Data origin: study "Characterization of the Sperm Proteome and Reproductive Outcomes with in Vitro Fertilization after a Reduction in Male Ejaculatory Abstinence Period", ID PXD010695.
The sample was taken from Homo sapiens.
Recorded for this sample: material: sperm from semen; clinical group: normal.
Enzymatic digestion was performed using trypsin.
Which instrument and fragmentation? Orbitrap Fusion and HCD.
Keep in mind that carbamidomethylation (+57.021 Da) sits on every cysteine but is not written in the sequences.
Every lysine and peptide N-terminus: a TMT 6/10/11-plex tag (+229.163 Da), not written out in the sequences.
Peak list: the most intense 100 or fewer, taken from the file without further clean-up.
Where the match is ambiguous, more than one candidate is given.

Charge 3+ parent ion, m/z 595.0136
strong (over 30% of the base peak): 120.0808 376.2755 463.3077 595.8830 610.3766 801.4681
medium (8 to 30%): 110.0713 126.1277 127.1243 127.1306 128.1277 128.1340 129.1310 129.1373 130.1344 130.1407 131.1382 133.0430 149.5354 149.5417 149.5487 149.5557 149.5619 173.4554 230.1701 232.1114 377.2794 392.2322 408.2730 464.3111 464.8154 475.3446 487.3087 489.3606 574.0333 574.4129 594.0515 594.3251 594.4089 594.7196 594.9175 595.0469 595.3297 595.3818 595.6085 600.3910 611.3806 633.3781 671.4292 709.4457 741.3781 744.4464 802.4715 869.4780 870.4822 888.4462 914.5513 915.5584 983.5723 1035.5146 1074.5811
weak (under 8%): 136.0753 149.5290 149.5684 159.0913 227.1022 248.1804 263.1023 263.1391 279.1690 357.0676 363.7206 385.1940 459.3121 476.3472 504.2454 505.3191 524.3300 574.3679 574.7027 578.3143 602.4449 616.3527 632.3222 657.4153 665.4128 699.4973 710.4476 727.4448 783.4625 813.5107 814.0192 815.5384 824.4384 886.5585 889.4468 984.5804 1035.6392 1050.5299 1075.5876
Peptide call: SGIIGSGLCVFSK
Reliability: 0.99
Not ruled out: none found
Modifications: only the fixed ones; Formula: C74[13C]8H137N17[15N]2O22S; Matched intensity: 49%; Backbone bonds with an ion: 10 of 12; Protein: Sphingomyelin phosphodiesterase 2 (SMPD2, O60906); Residues: 75-87; Taxon: Homo sapiens; Stretches of unproven order: S1-I3
Fragment matches:
- 610.3766: y3
- 376.2755: y1
- 801.4681: b7
- 463.3077: y2
- 120.0808: imm(F)
- 914.5513: b8
- 230.1701: tag ion
- 611.3806: y3 iso1
- 709.4457: y4
- 869.4780: y5
- 487.3087: b3
- 802.4715: b7 iso1
- 600.3910: b4
- 1074.5811: b9
- 128.1277: tag reporter
- 133.0430: imm(C(cam))
- 130.1407: tag reporter
- 127.1243: tag reporter
- 127.1306: tag reporter
- 744.4464: b6
- 130.1344: tag reporter
- 128.1340: tag reporter
- 126.1277: tag reporter
- 131.1382: tag reporter
- 129.1373: tag reporter
- 129.1310: tag reporter
- 915.5584: b8 iso1
- 464.3111: y2 iso1
- 377.2794: y1 iso1
- 870.4822: y5 iso1
- 657.4153: b5
- 1075.5876: b9 iso1
- 710.4476: y4 iso1
- 886.5585: a8
- 459.3121: a3
- 783.4625: b7-H2O